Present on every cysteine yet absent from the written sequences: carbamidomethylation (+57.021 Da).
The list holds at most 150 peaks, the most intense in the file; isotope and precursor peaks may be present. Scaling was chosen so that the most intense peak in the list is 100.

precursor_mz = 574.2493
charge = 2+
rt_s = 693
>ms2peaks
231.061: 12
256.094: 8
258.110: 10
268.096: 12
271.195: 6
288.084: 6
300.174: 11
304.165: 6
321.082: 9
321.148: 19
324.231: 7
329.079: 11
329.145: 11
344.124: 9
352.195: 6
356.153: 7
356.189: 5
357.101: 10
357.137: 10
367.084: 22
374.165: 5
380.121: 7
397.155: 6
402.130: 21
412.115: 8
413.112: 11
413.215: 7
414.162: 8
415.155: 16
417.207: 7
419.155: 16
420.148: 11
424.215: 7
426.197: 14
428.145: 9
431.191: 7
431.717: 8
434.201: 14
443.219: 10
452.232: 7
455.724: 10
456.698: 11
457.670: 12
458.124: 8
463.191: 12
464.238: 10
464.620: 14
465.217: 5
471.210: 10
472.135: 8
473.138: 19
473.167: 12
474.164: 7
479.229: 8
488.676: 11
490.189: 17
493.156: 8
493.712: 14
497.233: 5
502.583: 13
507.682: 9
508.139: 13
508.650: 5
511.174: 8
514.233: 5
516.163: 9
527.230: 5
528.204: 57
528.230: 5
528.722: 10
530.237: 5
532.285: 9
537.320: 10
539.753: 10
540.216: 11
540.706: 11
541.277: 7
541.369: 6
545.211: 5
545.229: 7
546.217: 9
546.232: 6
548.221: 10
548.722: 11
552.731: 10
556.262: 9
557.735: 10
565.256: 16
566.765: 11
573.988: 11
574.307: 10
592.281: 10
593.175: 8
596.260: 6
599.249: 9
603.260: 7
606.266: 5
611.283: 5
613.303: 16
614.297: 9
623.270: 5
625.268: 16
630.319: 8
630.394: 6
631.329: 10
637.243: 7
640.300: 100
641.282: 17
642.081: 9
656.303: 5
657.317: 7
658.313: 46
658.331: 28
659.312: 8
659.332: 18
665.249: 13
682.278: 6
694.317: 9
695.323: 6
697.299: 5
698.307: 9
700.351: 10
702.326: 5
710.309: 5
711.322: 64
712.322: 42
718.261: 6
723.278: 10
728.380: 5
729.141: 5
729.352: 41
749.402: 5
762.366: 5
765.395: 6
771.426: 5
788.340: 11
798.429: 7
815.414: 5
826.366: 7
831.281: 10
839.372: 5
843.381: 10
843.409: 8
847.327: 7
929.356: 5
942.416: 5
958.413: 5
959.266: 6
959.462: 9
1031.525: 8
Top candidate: QSSAGNLANDNG
Confidence: 75%
Peak annotations: y3-NH3 288.084, b4-H2O 356.153, b4-NH3 357.137, b4 374.165, y4-NH3 402.130, int NLAN 413.215, b5-NH3 414.162, int ANDN 415.155, y4 419.155, b5 431.191, y5-NH3 473.167, y5 490.189, b6-H2O 527.230, b6-NH3 528.204, b6 545.229, precursor-H2O++ 565.256, a7 630.319, b7-H2O 640.300, b7-NH3 641.282, b7 658.313, b7 isotope 659.312, b8 729.352, b9-NH3 826.366, b9 843.409, b10 958.413

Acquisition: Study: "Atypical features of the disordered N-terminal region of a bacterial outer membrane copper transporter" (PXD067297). The sample was obtained from Caulobacter vibrioides NA1000. Recorded for this sample: strain: NA1000; medium: PYE. Proteins were proteolysed with trypsin. Data were collected on timsTOF Pro.